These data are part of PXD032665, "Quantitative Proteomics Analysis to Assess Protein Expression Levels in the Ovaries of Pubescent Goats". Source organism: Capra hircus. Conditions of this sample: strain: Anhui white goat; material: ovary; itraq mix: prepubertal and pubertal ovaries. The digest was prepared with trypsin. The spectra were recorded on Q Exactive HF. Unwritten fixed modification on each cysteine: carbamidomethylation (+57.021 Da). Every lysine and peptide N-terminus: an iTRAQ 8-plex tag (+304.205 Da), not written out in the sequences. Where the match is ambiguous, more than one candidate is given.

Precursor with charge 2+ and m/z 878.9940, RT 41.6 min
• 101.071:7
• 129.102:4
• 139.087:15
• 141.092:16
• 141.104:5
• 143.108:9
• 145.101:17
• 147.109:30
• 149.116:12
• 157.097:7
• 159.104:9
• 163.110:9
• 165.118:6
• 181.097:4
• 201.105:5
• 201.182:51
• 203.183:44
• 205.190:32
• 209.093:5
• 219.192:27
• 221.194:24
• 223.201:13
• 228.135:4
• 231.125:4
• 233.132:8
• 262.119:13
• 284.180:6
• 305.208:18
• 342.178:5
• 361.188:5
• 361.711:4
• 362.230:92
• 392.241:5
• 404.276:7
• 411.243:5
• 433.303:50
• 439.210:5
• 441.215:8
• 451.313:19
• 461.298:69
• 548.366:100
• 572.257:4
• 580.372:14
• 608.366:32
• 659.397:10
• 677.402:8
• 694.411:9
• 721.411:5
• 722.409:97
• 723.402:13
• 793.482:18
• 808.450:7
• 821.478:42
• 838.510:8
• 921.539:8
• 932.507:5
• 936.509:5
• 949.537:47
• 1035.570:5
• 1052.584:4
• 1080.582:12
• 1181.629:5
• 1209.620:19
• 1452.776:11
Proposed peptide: GVFNVQMEPK - 99%
Calculated mass: 1755.9803 Da | Mass error: -3.9 ppm | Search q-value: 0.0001
Assignments:
immonium Q	101.071
FN internal	262.119
intact tag	305.208
NVQ internal	342.178
b1	362.230
a2	433.303
y1	451.313
b2	461.298
y2	548.366
a3	580.372
b3	608.366
y3-H2O	659.397
y3	677.402
a4	694.411
b4	722.409
a5	793.482
y4	808.450
b5	821.478
a6	921.539
b6-NH3	932.507
y5	936.509
b6	949.537
y6	1035.570
a7	1052.584
b7	1080.582
b8	1209.620